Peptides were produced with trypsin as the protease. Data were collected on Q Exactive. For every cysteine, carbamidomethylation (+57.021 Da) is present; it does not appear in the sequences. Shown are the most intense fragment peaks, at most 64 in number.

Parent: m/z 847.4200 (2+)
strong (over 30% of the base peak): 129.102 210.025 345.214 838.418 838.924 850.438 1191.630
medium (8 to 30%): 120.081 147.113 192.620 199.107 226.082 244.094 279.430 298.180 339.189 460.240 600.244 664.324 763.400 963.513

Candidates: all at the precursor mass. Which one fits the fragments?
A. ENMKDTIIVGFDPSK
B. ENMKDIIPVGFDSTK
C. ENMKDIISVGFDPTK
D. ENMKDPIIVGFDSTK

C = ENMKDIISVGFDPTK. b and y ions matched to peaks: 3 for A, 5 for B, 9 for C and 3 for D.

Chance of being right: 0.90
Fragment assignments:
147.113  y1 +K
345.214  y3 +PT
460.240  y4 +D
664.324  y6 +GF
763.400  y7 +V
850.438  y8 +S
963.513  y9 +I
1191.630  y11 +DI
244.094  b2 +EN
129.102  y1-18
226.082  b2-18
600.244  b5-18
838.418  precursor-18^2
838.924  precursor-17^2
199.107  PT internal
120.081  Imm-F